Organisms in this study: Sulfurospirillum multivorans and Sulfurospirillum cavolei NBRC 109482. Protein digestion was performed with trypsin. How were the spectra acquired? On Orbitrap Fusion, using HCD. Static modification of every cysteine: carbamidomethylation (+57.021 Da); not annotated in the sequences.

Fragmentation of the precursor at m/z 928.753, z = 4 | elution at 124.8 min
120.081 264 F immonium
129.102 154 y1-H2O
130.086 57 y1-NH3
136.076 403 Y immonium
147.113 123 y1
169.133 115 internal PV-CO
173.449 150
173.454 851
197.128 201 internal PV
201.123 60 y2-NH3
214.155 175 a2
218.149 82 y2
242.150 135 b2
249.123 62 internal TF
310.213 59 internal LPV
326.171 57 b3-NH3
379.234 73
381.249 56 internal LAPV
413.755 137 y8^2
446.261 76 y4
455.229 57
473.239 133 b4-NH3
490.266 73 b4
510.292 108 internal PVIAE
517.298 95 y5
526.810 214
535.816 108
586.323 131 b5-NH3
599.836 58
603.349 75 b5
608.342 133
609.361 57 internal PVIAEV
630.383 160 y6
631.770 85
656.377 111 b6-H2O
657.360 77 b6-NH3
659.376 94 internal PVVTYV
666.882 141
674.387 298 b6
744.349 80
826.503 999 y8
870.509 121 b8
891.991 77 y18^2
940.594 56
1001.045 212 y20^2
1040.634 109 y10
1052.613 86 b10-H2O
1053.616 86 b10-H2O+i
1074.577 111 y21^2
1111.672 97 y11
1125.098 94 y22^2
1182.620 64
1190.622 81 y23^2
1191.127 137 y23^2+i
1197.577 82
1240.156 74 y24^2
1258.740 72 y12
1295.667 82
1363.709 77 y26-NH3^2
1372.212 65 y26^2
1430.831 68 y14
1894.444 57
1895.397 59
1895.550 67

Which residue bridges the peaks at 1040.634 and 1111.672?
The spacing comes out at 71.038. That corresponds to alanine (A), residue mass 71.037.

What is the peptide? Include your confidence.
QITFLAPVVTYVMTFFAGTGHTAFATLPVIAEVAK
How sure: 0.99
Other contenders: none

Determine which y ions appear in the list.
y1, y2, y4, y5, y6, y8, y10, y11, y12, y14, y18, y20, y21, y22, y23, y24 and y26.

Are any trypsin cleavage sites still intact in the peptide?
Missed sites: 0.

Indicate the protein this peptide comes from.
C4-dicarboxylate transporter DcuA (dcuA, A0AA86ANN6, Sulfurospirillum multivorans), residues 87 to 121.